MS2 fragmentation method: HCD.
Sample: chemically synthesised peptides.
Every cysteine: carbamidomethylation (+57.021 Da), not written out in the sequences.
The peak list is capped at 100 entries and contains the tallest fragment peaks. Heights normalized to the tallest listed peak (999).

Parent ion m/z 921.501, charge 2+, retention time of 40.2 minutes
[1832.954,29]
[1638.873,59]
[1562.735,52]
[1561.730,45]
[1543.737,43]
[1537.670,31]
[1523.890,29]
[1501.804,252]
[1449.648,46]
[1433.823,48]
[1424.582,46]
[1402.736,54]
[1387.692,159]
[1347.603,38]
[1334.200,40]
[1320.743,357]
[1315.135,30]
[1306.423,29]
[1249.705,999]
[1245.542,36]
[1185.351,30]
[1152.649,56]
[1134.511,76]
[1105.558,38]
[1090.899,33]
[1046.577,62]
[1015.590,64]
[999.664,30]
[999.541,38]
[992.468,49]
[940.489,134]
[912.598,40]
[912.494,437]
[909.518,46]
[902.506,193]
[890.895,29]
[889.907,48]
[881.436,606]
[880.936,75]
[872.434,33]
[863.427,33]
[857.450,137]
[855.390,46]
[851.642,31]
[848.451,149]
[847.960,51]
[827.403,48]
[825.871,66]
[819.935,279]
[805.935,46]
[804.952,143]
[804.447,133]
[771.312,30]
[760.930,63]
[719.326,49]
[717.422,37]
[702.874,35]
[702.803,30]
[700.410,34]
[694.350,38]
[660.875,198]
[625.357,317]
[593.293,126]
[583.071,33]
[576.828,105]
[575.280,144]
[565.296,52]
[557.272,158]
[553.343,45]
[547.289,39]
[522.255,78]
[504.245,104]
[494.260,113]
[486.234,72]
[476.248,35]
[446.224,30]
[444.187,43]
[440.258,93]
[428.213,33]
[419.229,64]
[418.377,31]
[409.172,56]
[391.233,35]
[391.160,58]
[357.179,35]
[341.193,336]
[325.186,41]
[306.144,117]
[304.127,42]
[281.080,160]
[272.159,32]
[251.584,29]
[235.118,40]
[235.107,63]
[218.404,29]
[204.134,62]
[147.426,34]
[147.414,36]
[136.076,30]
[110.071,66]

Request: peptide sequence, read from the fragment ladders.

In neutral form, the 2+ precursor at m/z 921.501 has a mass of 1840.987 Da.

Take water plus a proton (19.018) as the start and read the y series from the C-terminus:
y2 204.134: +185.116 = a gap that may be G + K (this step gives no order)
y3 341.193: +137.059 = H
y4 440.258: +99.065 = V
y5 553.343: +113.085 = L/I
y6 700.410: +147.067 = F
y8 902.506: +202.096 = a gap that may be A + M, or T + T (this step gives no order)
y9 1015.590: +113.084 = L/I
y10 1152.649: +137.059 = H
y11 1249.705: +97.056 = P
y12 1320.743: +71.038 = A
y13 1433.823: +113.080 = L/I
MH+ exceeds the last y ion by 408.17, corresponding to residues left unassigned

b ions, from the N-terminus, starting at a proton (1.007):
b2 235.107: +234.100 = a gap that may be A + Y, or F + S, or H + P (this step gives no order)
b4 409.172: +174.065 = a mass that would fit S + S
b5 522.255: +113.083 = L/I
b6 593.293: +71.038 = A
b8 827.403: +234.110 = a gap that may be A + Y, or F + S, or H + P (this step gives no order)
b9 940.489: +113.086 = L/I
b ion 1402.736: +462.247 = residues left unassigned
b ion 1501.804: +99.068 = V
b ion 1638.873: +137.069 = H
Interval from the last b ion to the full peptide (MH+ less H2O): 185.11 = a gap that may be G + K (this step gives no order)

From these steps alone: <gap 234.100><gap 174.065>LAPHL<gap 202.096>FLVH<gap 185.116>. Any L could be I.

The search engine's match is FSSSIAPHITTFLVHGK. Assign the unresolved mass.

234.100: FS, 234.100 by calculation
174.065: SS, 174.064 by calculation
202.096: TT, 202.095 by calculation
185.116: GK, 185.116 by calculation
Calculated mass 1840.984 Da; observed 1840.987 Da.

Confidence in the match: very high
Assignments: immonium H = 110.07; y2 = 204.13; b2 = 235.11; internal PH = 235.12; internal SIA = 272.16; b3-H2O = 304.13; y3 = 341.19; b4-H2O = 391.16; b4 = 409.17; y4 = 440.26; a5 = 494.26; b5-H2O = 504.25; b5 = 522.26; y5 = 553.34; a6 = 565.30; b6-H2O = 575.28; y10++ = 576.83; b6 = 593.29; y11++ = 625.36; y12++ = 660.88; y6 = 700.41; y13++ = 717.42; y14++ = 760.93; y15++ = 804.45; y15++ isotope = 804.95; b15++ = 819.94; b8 = 827.40; y16++ = 847.96; b16++ = 848.45; y8 = 902.51; precursor-H2O++ = 912.49; b9 = 940.49; y9 = 1015.59; y10 = 1152.65; y11 = 1249.71; y12 = 1320.74; b13 = 1402.74; y13 = 1433.82; b14 = 1501.80; b15 = 1638.87